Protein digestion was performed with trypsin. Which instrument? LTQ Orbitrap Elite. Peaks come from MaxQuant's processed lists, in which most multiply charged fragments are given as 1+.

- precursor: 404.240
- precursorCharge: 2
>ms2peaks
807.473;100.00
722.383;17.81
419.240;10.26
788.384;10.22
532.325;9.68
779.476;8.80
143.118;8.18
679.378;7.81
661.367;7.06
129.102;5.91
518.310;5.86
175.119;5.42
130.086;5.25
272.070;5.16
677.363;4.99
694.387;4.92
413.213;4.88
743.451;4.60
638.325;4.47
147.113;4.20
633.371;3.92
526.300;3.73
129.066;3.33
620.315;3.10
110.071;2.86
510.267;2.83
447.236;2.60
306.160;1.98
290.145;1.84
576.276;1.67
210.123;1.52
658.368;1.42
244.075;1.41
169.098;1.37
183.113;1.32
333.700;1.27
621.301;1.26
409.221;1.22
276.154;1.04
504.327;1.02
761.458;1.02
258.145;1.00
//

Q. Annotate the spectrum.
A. 147.11 is y1; 276.15 is y2; 694.39 is y6; 419.24 is b4; 210.12 is b4^2+; 532.33 is b5; 661.37 is b6; 129.10 is y1-18; 130.09 is y1-17; 258.15 is y2-18; 677.36 is y6-17; 504.33 is a5; 633.37 is a6; 807.47 is prec; 110.07 is Imm-H

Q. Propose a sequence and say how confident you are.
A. IAHPLEK
Conf.: probable